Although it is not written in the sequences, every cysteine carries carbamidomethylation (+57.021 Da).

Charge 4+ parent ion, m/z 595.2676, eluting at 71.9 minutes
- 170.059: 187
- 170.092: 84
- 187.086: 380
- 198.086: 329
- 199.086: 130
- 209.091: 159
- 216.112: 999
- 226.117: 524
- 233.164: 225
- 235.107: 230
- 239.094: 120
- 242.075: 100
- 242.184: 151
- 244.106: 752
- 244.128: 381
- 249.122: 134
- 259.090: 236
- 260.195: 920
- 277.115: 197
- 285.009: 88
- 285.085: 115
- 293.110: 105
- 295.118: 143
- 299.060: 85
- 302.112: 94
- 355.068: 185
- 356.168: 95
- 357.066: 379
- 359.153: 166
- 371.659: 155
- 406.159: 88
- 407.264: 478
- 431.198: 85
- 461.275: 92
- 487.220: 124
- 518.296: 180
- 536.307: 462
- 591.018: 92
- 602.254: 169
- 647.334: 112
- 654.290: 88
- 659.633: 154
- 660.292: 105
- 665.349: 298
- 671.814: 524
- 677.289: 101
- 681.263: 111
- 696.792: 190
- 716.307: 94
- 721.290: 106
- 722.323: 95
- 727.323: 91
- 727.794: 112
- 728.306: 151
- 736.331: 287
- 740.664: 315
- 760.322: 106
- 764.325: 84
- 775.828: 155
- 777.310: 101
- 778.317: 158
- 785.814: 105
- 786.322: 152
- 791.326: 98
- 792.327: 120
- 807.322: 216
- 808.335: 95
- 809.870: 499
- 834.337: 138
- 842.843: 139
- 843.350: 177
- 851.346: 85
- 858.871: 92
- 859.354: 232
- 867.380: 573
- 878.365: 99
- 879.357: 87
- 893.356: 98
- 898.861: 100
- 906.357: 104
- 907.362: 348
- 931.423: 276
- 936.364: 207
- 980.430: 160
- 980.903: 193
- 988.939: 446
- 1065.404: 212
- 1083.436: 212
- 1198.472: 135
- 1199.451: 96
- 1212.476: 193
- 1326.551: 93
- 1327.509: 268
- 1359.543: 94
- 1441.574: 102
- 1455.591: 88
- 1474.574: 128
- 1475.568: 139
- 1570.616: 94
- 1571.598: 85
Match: GTGWDKDFEERDNYEEFLK
Conf.: 99%
Elemental formula: C106H148N26O37; Monoisotopic mass: 2377.0499 Da; Mass error: -3.6 ppm; Backbone bonds with an ion: 12 of 18; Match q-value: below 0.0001; From protein: Putative Nitrite oxidoreductase, cytochrome c containing membrane subunit (NITMOv2_3640, A0A0K2GHE3); Neutral mass: 2377.041 Da
Fragment assignments:
260.195  y2
407.264  y3
536.307  y4
665.349  y5
671.814  y10^2
736.331  y11^2
809.870  y12^2
867.380  y13^2
931.423  y14^2
988.939  y15^2
659.633  y15^3
740.664  y17^3
760.322  b7
775.828  b13^2
242.184  y2-18
518.296  y4-18
647.334  y5-18
727.323  y11-18^2
858.871  y13-17^2
980.430  y15-17^2
198.086  b3-18
371.659  b7-18^2
591.018  precursor-17^4
359.153  DKD internal
406.159  FEE internal

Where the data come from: The sample was taken from Nitrospira moscoviensis. Experimental condition: run type: fraction series; strain: M-1; genome: NZ_CP011801.1; material: cells; medium: NOB mineral salts medium with nitrite; setting: membrane bioreactor, steady state; extract: soluble protein fraction, high pH reversed-phase fractionated; fraction: high pH fraction 8. The proteins underwent trypsin digestion. Instrument | Q Exactive.